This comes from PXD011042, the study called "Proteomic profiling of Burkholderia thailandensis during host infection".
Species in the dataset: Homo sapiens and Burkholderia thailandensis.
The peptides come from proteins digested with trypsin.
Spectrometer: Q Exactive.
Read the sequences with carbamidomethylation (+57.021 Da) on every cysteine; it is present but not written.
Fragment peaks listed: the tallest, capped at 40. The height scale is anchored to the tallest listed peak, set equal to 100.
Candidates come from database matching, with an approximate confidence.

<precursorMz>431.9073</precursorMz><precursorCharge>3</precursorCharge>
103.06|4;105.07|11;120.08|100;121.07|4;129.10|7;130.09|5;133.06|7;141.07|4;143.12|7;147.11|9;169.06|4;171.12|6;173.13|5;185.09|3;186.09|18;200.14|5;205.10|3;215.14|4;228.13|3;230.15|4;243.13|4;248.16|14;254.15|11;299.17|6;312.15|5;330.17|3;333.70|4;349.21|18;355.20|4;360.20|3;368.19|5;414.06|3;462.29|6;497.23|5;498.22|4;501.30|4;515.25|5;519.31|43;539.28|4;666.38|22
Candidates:
  ANIESLFGLTTK [99%]
Modified residues: none | Theoretical neutral mass: 1292.6976 Da | Mass error: +1.9 ppm | Share of listed intensity explained: 79% | From protein: Phasin family domain protein (C7S16_1344, A0AAW9D6K5) | Protein positions: 31-42 | Species: Burkholderia thailandensis
Marked peaks: 120.08: Imm-F, 129.10: y1-H2O, 130.09: y1-NH3, 147.11: y1, 169.06: b2-NH3, 186.09: b2, 200.14: internal-NI-CO, 205.10: internal-FG, 215.14: internal-LT, 228.13: internal-NI, 230.15: y2-H2O, 243.13: internal-IE, 248.16: y2, 299.17: b3, 312.15: internal-IES-H2O, 330.17: internal-IES, 333.70: y6++, 349.21: y3, 462.29: y4, 497.23: b5-H2O, 498.22: b5-NH3, 501.30: y5-H2O, 515.25: b5, 519.31: y5, 666.38: y6